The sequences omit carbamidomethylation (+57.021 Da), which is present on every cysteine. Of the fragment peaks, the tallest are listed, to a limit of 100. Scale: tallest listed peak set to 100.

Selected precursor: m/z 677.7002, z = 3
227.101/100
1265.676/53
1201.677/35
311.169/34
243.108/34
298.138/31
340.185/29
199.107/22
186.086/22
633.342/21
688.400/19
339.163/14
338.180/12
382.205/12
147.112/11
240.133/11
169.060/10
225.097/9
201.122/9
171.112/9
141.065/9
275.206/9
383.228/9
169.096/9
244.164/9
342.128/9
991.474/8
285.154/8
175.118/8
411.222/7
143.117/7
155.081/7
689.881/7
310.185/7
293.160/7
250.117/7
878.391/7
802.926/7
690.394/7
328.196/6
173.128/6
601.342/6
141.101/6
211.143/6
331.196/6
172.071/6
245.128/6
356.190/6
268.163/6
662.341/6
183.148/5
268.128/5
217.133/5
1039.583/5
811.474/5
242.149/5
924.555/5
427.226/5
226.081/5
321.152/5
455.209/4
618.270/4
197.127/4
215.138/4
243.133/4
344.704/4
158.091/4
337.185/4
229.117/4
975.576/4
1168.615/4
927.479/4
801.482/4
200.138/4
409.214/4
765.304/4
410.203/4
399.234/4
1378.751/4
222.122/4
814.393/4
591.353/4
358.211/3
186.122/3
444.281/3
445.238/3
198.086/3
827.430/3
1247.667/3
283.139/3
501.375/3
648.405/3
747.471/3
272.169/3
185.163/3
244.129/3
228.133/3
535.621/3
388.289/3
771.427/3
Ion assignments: 147.112 -> y1 +K, 275.206 -> y2 +K, 388.289 -> y3 +I, 501.375 -> y4 +L, 648.405 -> y5 +M[Oxidation], 811.474 -> y6 +Y, 924.555 -> y7 +L, 1039.583 -> y8 +D, 1168.615 -> y9 +E, 1265.676 -> y10 +P, 633.342 -> y10(2+), 1378.751 -> y11 +I, 689.881 -> y11(2+), 802.926 -> y13(2+) +PE, 186.086 -> b2 +AN, 243.108 -> b3 +G, 356.190 -> b4 +L, 427.226 -> b5 +A, 747.471 -> y6-64, 975.576 -> y8-64, 1201.677 -> y10-64, 1247.667 -> y10-18, 601.342 -> y10-64(2+), 169.060 -> b2-17, 225.097 -> b3-18, 226.081 -> b3-17, 338.180 -> b4-18, 339.163 -> b4-17, 409.214 -> b5-18, 410.203 -> b5-17, 158.091 -> a2, 328.196 -> a4, 399.234 -> a5, 242.149 -> internal-GLA, 285.154 -> internal-NGL, 298.138 -> internal-APE, 340.185 -> internal-PEI, 342.128 -> internal-PED, 411.222 -> internal-LAPE, 455.209 -> internal-IPED, 618.270 -> internal-PEDLY, 765.304 -> internal-PEDLYM[Oxidation]
Likeliest peptide: ANGLAPEIPEDLYM[Oxidation]LIKK
Probability correct: 0.99
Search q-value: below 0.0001 | Protein match: Small ribosomal subunit protein uS15 N-terminal domain-containing protein (PTTT1_LOCUS1307, A0A8J9SX59) | Location: 77-94 | Neutral mass: 2030.079 Da | Order not shown by the fragments: A1-N2, P6-E7
Likely interfering peptide: SLHVDKFPANVNISDPGLLPFLSPK, 4+, precursor 677.12. Ions: 201.122 -> b2, 244.164 -> y2, 331.196 -> y3, 444.281 -> y4, 688.400 -> y6, 801.482 -> y7

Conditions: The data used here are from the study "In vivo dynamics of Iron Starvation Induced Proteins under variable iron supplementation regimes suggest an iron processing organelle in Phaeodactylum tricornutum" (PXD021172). This sample is of Phaeodactylum tricornutum origin. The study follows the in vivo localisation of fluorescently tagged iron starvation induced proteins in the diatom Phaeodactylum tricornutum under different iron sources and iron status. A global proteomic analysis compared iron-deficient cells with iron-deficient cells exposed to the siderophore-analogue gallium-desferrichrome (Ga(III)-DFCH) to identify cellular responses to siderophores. The sample: material: cells. Enzyme: trypsin. MS instrument: Q Exactive Plus.